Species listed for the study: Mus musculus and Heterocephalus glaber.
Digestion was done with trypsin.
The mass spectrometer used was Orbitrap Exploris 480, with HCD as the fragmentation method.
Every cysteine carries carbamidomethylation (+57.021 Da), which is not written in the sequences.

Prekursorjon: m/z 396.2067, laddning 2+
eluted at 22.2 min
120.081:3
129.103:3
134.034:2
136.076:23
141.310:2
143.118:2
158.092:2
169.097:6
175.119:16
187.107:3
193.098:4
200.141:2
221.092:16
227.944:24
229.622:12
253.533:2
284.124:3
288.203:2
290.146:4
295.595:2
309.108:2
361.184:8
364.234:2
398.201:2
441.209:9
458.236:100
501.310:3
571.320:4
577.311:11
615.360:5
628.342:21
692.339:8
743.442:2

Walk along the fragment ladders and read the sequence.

The precursor ion (m/z 396.2067, charge 2+) has a neutral mass of 790.399 Da.

The y series is read from the C-terminus and starts from water plus a proton (19.018):
y1 175.119: +156.101 = R
y2 290.146: +115.027 = D
y3 361.184: +71.038 = A
y4 458.236: +97.052 = P
y5 571.320: +113.084 = L/I
y6 628.342: +57.022 = G
Spacing between the final y ion and MH+: 163.06 = Y

The match is the peptide YGIPADR. Its calculated mass is 790.397 Da. The masses do not tell L from I, so that choice is not read from the ladders.

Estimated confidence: almost certain, 99%
Labelled peaks: 458.236 (y4) | 136.076 (Y immonium) | 628.342 (y6) | 221.092 (b2) | 175.119 (y1) | 229.622 (y4++) | 441.209 (y4-NH3) | 361.184 (y3) | 169.097 (internal PA) | 571.320 (y5) | 193.098 (a2) | 290.146 (y2) | 284.124 (internal PAD) | 158.092 (y1-NH3)